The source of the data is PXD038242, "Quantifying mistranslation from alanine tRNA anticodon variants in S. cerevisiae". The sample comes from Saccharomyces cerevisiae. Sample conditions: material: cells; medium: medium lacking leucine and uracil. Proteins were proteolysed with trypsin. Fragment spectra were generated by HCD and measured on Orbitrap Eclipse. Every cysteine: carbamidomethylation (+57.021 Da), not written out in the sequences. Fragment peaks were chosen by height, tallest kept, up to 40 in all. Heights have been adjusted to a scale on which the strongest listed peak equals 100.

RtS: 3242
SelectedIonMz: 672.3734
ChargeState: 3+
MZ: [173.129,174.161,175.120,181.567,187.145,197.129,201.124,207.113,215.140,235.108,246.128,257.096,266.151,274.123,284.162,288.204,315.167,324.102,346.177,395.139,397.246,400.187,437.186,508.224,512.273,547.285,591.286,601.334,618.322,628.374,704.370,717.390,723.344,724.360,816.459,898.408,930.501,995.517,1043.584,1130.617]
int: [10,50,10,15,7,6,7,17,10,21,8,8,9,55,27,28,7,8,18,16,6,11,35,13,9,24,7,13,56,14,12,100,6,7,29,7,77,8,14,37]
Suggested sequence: none found
Observed mass: 2014.098 Da